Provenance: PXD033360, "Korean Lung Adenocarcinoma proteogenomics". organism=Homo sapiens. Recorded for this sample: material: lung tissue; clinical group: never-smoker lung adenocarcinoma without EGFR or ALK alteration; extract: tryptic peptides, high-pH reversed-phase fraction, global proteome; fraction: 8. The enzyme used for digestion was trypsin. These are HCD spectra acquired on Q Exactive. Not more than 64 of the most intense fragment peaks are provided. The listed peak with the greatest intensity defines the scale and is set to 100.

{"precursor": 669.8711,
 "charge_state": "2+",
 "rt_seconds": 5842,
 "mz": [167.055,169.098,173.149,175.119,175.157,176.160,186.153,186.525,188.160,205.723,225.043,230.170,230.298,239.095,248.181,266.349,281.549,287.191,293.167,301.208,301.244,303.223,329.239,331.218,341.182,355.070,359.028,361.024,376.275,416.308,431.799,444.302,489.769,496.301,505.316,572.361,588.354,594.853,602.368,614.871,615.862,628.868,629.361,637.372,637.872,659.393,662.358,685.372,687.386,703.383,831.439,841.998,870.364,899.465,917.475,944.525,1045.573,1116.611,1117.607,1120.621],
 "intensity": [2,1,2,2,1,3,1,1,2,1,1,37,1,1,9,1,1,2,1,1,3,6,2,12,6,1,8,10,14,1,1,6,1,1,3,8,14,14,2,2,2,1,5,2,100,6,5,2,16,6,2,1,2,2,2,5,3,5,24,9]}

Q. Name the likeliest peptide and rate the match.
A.
* [+229.1629]-TLQDM[+15.9949]EK[+229.1629] (firm, 98%)

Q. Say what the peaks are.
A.
637.872	prec-64(2+)
230.170	whole tag
687.386	b4
376.275	y1
588.354	y3-64
331.218	b1
572.361	b3
303.223	a1
444.302	b2
703.383	y4-64
659.393	a4
944.525	y6-64
505.316	y2
899.465	b6-64
831.439	y5-64
416.308	a2

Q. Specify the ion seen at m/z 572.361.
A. At m/z 572.361: b3, corresponding to the first 3 residues (TLQ), charge 1+.

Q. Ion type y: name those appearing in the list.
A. y1 and y2.

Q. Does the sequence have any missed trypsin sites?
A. The peptide contains none.

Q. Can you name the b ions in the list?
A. b1, b2, b3 and b4.